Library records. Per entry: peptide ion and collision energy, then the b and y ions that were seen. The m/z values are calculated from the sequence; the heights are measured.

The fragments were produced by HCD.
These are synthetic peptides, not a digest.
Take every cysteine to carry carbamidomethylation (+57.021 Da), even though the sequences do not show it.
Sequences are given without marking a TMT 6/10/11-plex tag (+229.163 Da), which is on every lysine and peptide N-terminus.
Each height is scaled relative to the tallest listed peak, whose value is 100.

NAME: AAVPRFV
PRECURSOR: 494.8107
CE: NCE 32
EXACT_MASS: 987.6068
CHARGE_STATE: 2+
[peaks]
[118.086, 4] = y1
[265.155, 22] = y2
[301.207, 17] = b1
[362.737, 96] = b5++
[372.244, 34] = b2
[421.256, 1] = y3
[436.271, 15] = b6++
[471.313, 100] = b3
[518.309, 12] = y4
[568.366, 1] = b4
[617.377, 6] = y5
[688.414, 18] = y6
[871.535, 2] = b6

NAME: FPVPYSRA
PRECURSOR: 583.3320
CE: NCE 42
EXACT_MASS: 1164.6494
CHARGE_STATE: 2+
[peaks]
[246.156, 6] = y2
[297.156, 1] = y5++
[333.188, 8] = y3
[377.239, 100] = b1
[474.291, 23] = b2
[496.251, 4] = y4
[538.808, 6] = b7++
[573.360, 91] = b3
[593.304, 41] = y5
[670.413, 1] = b4
[692.373, 5] = y6
[789.425, 79] = y7
[833.476, 6] = b5

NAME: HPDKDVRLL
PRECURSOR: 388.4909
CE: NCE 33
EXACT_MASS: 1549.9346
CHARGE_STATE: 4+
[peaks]
[132.102, 4] = y1
[184.118, 30] = b1++
[245.186, 3] = y2
[290.158, 15] = b3++
[312.860, 2] = b4+++
[351.203, 13] = b5+++
[367.229, 99] = b1
[384.226, 1] = b6+++
[395.578, 38] = y8+++
[401.287, 10] = y3
[436.259, 2] = b7+++
[468.787, 1] = b4++
[486.824, 48] = y6++
[500.355, 70] = y4
[526.300, 5] = b5++
[544.337, 100] = y7++
[575.835, 2] = b6++
[579.309, 1] = b3
[592.864, 33] = y8++
[615.382, 15] = y5

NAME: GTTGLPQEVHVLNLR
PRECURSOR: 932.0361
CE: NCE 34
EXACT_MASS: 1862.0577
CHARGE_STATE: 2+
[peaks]
[175.119, 29] = y1
[287.192, 17] = b1
[288.203, 9] = y2
[388.239, 18] = b2
[402.246, 10] = y3
[489.287, 17] = b3
[490.288, 5] = y8++
[515.330, 17] = y4
[546.308, 60] = b4
[602.844, 4] = y10++
[614.398, 9] = y5
[625.341, 28] = b10++
[659.393, 100] = b5
[674.875, 16] = b11++
[731.417, 10] = b12++
[751.457, 15] = y6
[788.438, 8] = b13++
[788.944, 13] = y14++
[844.980, 7] = b14++
[850.526, 18] = y7
[884.504, 9] = b7
[1013.547, 28] = b8
[1107.627, 4] = y9
[1112.615, 19] = b9
[1204.680, 99] = y10
[1249.674, 6] = b10
[1317.764, 7] = y11
[1348.742, 6] = b11
[1374.785, 10] = y12
[1475.833, 8] = y13
[1576.881, 7] = y14

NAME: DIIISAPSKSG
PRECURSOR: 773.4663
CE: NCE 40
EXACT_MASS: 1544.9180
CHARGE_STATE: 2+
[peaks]
[345.197, 100] = b1
[458.281, 80] = b2
[520.329, 8] = y3
[571.365, 64] = b3
[601.371, 2] = y10++
[607.361, 6] = y4
[684.449, 26] = b4
[692.434, 2] = b9++
[704.414, 65] = y5
[771.481, 23] = b5
[775.451, 18] = y6
[842.518, 9] = b6
[862.483, 27] = y7
[975.567, 14] = y8
[1088.651, 6] = y9
[1201.735, 3] = y10

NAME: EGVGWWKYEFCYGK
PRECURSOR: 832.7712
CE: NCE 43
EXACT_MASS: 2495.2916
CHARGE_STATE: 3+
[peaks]
[359.213, 94] = b1
[376.276, 79] = y1
[416.234, 96] = b2
[433.297, 79] = y2
[515.303, 58] = b3
[572.324, 100] = b4
[596.361, 42] = y3
[651.374, 25] = b7++
[732.906, 9] = b8++
[756.391, 31] = y4
[758.403, 48] = b5
[797.427, 17] = b9++
[870.961, 6] = b10++
[903.460, 28] = y5
[944.483, 17] = b6
[1032.502, 14] = y6
[1195.566, 18] = y7

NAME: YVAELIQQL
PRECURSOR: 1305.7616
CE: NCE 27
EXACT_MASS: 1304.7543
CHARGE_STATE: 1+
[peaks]
[260.160, 2] = y2
[388.219, 2] = y3
[393.234, 9] = b1
[492.302, 19] = b2
[563.339, 17] = b3
[692.382, 45] = b4
[805.466, 77] = b5
[814.467, 1] = y7
[913.535, 2] = y8
[918.550, 100] = b6
[1046.608, 53] = b7
[1174.667, 43] = b8